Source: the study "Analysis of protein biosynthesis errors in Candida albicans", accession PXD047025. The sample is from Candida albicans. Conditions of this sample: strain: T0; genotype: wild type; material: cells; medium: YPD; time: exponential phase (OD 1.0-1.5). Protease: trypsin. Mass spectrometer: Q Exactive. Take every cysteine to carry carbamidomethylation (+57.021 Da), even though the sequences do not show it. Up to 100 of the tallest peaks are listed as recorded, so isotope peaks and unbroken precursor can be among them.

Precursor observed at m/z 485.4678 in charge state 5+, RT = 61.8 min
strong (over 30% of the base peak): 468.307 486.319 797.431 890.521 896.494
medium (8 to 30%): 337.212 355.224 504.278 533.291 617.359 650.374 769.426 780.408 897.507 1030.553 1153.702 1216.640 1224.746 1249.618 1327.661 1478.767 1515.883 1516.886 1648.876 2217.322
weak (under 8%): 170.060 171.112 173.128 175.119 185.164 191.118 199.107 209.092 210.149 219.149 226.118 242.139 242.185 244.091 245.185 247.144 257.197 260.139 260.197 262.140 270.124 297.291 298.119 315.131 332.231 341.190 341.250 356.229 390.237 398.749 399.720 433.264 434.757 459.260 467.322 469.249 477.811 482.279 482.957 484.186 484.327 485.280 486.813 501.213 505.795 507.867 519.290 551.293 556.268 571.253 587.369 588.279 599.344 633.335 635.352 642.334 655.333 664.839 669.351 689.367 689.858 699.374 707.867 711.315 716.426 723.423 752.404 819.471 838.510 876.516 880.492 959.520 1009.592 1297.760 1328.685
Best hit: KIHEAAFVLPTWADQVLNKKD
Confidence: 0.99
Lower-ranked matches: -
Modifications: none
Monoisotopic mass: 2422.3009 Da
Share of listed intensity explained: 27%
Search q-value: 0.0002
Protein match: Spermidine synthase (SPE3, Q59Z50)
Taxon: Candida albicans
Order not shown by the fragments: K1-I2, H3-A6, P10-T11, D14-Q15, K20-D21
Peaks accounted for: b7 at 797.431, b8 at 896.494, y9 at 1030.553, b6 at 650.374, y10 at 1216.640, y5 at 617.359, b7-NH3 at 780.408, y4 at 504.278, y2 at 262.140, b9 at 1009.592, y8 at 959.520, y3 at 390.237, y6 at 716.426, internal LNK at 356.229, b6-NH3 at 633.335, internal PTWAD at 571.253, y12^2 at 707.867, internal ADQ at 315.131, internal LNKK at 484.327, y5-H2O at 599.344, internal WADQ at 501.213, b2 at 242.185